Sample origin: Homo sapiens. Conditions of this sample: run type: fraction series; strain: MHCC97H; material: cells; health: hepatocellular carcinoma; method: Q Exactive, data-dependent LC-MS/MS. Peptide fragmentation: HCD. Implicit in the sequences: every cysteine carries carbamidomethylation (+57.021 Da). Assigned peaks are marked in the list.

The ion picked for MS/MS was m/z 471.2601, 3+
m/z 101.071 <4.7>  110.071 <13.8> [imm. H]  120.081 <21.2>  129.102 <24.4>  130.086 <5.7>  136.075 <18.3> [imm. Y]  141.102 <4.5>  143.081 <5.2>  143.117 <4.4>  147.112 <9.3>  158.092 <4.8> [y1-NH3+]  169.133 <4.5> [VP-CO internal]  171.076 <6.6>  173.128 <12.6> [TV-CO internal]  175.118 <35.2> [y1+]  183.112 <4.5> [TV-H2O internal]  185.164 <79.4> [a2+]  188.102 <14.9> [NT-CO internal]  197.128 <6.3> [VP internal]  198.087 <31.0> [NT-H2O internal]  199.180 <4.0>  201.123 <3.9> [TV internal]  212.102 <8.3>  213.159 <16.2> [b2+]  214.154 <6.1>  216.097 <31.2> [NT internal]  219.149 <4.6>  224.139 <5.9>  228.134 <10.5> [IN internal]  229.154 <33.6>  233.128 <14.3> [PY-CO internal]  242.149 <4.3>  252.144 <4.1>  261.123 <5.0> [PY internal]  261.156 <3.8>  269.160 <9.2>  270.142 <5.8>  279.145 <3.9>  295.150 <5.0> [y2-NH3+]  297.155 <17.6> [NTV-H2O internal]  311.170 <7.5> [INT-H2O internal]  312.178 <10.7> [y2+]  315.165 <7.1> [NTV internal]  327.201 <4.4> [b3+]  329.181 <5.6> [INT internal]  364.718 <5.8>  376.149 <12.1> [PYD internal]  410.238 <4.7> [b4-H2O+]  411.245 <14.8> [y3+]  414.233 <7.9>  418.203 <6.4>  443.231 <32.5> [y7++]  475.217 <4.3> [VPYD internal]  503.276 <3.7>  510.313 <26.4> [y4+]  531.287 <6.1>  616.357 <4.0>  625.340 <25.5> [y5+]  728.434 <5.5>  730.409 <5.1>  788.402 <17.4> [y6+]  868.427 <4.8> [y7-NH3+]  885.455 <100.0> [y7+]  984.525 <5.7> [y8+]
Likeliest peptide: VINTVPYDVVHR
Posterior probability: 99%
Mods: none
Calculated monoisotopic mass: 1410.7619 Da
Matched intensity: 73%
Taxon: Homo sapiens
Observed mass: 1410.758 Da
Order taken from the database: V1-I2